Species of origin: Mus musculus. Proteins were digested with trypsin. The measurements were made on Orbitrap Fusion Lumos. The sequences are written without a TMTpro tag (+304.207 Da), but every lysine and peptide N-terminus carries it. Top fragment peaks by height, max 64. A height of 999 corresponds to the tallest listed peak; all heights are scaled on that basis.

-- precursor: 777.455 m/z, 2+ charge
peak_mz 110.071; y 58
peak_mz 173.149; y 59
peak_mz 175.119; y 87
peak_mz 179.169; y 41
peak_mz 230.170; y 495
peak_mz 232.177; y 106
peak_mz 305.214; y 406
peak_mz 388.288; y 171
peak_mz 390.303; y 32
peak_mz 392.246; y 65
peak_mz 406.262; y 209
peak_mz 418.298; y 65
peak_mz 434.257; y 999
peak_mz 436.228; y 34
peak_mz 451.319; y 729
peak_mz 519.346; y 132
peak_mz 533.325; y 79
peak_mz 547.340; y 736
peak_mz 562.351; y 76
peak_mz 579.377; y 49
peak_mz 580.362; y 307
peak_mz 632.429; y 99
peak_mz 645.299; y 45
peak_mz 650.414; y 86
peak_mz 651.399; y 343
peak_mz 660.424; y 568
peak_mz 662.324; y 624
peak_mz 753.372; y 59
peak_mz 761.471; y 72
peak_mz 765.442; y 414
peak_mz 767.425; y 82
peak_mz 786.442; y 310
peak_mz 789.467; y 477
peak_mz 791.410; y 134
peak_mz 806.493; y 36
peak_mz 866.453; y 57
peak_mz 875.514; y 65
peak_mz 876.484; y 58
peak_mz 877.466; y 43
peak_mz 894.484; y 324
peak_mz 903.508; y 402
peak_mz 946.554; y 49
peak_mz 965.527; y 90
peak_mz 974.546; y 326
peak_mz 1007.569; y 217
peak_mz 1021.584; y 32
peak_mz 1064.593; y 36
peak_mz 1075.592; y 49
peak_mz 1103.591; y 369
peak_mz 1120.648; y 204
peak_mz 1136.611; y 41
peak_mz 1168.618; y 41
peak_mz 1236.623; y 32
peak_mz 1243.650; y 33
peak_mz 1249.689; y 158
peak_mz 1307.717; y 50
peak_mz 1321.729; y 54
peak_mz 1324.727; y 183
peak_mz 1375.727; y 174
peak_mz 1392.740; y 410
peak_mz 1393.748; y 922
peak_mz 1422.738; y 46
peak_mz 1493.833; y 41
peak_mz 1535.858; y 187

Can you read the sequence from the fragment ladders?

The neutral mass calculated from the precursor m/z 777.455 and charge 2+ is 1552.895 Da.

Beginning at water plus a proton (19.018), read the y ions from the C-terminus:
y1 451.319: +432.301 = K(+304.21)
y2 580.362: +129.043 = E
y3 651.399: +71.037 = A
y4 765.442: +114.043 = N
y5 894.484: +129.042 = E
y6 1007.569: +113.085 = L/I
y7 1120.648: +113.079 = L/I
Going from the last y ion to the whole peptide (MH+): 433.25 = E with the terminal +304.21

In the b series, reading runs from the N-terminus and begins at a proton (1.007):
b1 434.257: +433.250 = E with the terminal +304.21
b2 547.340: +113.083 = L/I
b3 660.424: +113.084 = L/I
b4 789.467: +129.043 = E
b5 903.508: +114.041 = N
b6 974.546: +71.038 = A
b7 1103.591: +129.045 = E
Subtracting water and the last b ion from MH+: 432.30 = K(+304.21)

The assignment is ELLENAEK, and calculation gives its mass as 1552.896 Da. The steps do not tell L from I, so the letters chosen there are not shown by the ladders.

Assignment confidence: 95%
What each peak is: 434.257 (b1), 547.340 (b2), 451.319 (y1), 660.424 (b3), 789.467 (b4), 765.442 (y4), 305.214 (cleaved tag), 903.508 (b5), 1103.591 (b7), 651.399 (y3), 974.546 (b6), 894.484 (y5), 580.362 (y2), 1007.569 (y6), 406.262 (a1), 1120.648 (y7), 519.346 (a2), 632.429 (a3), 562.351 (y2-H2O), 761.471 (a4), 875.514 (a5), 946.554 (a6), 1075.592 (a7), 877.466 (y5-NH3)